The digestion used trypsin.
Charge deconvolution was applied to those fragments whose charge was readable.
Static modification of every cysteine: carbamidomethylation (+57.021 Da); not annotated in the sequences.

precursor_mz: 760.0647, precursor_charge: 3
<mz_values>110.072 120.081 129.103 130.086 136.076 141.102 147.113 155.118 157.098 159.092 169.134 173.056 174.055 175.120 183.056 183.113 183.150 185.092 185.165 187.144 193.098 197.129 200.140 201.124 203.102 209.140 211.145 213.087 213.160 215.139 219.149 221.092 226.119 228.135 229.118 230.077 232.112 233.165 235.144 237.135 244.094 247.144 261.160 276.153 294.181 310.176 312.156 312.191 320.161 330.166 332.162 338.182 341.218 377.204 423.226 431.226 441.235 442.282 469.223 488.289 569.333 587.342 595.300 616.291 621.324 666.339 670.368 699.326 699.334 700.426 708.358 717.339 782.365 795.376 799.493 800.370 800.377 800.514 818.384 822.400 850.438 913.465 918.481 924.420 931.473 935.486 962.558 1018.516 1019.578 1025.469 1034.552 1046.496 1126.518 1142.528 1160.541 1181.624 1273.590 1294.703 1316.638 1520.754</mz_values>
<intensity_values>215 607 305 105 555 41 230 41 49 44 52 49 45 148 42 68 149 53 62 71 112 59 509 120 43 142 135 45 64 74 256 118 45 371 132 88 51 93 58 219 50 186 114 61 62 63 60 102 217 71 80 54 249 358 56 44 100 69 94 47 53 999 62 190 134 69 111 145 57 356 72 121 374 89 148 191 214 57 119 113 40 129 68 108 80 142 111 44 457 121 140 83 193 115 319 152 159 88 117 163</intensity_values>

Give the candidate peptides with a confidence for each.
{"HVTMFTTLDGGVGYVLPITEK": "99%"}

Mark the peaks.
147.113 [y1], 276.153 [y2], 377.204 [y3], 587.342 [y5], 700.426 [y6], 799.493 [y7], 962.558 [y8], 1019.578 [y9], 237.135 [b2], 338.182 [b3], 469.223 [b4], 616.291 [b5], 717.339 [b6], 818.384 [b7], 931.473 [b8], 1046.496 [b9], 1160.541 [b11], 1316.638 [b13], 129.103 [y1-H2O], 130.086 [y1-NH3], 569.333 [y5-H2O], 699.326 [b6-H2O], 800.377 [b7-H2O], 913.465 [b8-H2O], 1142.528 [b11-H2O], 209.140 [a2], 157.098 [GV internal], 173.056 [DG internal], 183.113 [VT-H2O internal], 183.150 [LP-CO internal], 185.092 [TT-H2O internal], 185.165 [VL-CO internal], 187.144 [TL-CO internal], 193.098 [GY-CO internal], 197.129 [TL-H2O internal], 201.124 [VT internal], 203.102 [TT internal], 211.145 [LP internal], 213.160 [VL internal], 215.139 [TL internal], 221.092 [GY internal], 229.118 [LD internal], 230.077 [DGG internal], 294.181 [PIT-H2O internal], 312.156 [TLD-H2O internal], 312.191 [PIT internal], 320.161 [VGY internal], 330.166 [TLD internal], 332.162 [VTM internal], 441.235 [PITE internal], 110.072 [H immonium], 120.081 [F immonium], 136.076 [Y immonium]